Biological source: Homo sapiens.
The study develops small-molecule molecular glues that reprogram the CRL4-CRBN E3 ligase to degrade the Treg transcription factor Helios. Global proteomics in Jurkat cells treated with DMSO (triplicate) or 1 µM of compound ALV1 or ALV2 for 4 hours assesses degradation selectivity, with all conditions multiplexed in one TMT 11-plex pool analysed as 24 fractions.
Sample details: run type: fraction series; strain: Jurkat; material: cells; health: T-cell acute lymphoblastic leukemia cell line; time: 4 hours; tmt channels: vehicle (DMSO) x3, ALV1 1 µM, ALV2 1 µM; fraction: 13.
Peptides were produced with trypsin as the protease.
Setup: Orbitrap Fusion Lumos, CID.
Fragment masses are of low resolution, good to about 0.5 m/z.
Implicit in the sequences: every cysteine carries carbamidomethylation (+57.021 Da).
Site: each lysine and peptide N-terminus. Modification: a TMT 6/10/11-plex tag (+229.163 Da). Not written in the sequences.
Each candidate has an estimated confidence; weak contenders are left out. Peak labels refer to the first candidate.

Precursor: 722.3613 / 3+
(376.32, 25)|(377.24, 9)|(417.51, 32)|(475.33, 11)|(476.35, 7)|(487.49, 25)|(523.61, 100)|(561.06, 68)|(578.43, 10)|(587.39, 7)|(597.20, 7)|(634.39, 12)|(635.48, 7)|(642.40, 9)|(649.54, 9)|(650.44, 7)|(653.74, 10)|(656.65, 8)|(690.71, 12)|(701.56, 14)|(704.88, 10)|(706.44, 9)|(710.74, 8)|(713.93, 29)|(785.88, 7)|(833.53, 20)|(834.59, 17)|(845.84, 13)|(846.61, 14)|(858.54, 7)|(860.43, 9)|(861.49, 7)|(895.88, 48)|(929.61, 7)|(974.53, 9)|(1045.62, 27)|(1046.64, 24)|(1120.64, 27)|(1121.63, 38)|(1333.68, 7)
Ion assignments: {"376.32": "y1", "417.51": "y6++", "487.49": "b6++", "523.61": "y8++", "561.06": "b7++", "578.43": "y3", "597.20": "y9++", "634.39": "b3", "635.48": "b3 M+1", "649.54": "y4", "653.74": "y10++", "706.44": "b10-H2O++", "833.53": "y6", "860.43": "b5", "895.88": "b14++", "1045.62": "y8", "1120.64": "b7"}
Matches: {"WSMPELM(ox)PDPSADSK": "98%"}
Formula: C89[13C]8H151N19[15N]2O30S2; Intensity explained: 61%; From protein: Chromodomain-helicase-DNA-binding protein 3 (CHD3, Q12873); Residues: 1512-1526; Organism: Homo sapiens; Neutral mass: 2164.062 Da